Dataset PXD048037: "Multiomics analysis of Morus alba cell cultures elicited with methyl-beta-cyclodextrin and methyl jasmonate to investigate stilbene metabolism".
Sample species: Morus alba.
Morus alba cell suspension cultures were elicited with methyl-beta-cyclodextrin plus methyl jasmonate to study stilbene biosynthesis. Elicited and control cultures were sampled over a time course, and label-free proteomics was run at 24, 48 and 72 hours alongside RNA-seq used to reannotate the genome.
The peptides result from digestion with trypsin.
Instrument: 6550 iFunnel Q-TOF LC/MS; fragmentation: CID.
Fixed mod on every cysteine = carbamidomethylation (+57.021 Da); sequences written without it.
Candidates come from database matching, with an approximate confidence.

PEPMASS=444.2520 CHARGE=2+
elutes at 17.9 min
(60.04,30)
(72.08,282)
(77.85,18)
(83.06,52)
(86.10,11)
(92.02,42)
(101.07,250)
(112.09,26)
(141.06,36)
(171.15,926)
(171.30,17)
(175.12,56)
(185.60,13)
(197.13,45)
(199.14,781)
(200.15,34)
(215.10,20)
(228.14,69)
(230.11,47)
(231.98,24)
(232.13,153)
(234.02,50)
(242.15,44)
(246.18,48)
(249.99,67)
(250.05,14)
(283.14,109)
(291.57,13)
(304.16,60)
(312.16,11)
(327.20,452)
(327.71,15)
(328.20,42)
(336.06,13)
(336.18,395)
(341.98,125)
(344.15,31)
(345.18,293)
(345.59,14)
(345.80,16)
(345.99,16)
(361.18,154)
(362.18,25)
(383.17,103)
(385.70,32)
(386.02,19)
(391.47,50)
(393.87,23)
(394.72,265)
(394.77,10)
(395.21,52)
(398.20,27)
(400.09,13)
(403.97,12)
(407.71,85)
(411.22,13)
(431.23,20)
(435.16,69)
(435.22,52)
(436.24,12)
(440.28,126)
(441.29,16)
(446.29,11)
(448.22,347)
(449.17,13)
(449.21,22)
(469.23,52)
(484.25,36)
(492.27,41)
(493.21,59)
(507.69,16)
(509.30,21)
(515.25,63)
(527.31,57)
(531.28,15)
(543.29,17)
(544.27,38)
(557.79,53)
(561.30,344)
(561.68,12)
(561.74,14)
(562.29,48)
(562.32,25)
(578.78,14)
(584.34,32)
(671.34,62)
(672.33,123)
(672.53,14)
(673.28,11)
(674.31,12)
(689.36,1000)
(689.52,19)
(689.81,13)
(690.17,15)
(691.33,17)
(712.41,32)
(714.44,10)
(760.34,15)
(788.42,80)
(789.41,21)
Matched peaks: 175.12 y_1 | 304.16 y_2 | 361.18 y_3 | 448.22 y_4 | 561.30 y_5 | 228.14 b_2 | 327.20 b_3 | 527.31 b_5 | 584.34 b_6 | 344.15 y_3-NH3 | 543.29 y_5-H2O | 544.27 y_5-NH3 | 509.30 b_5-H2O | 72.08 immonium V | 86.10 immonium L/I
Top candidate: NLVLSGER, very high
Mods: none; Chemical formula: C37H66N12O13; Theoretical neutral mass: 886.4872 Da; Precursor mass error: +2.5 ppm; Share of listed intensity explained: 23%; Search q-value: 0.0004; Protein match: UDP-sulfoquinovose synthase (L484_019496, W9RBN3); Position in protein: 48-55; Order not fixed by the main ion series: N1-L2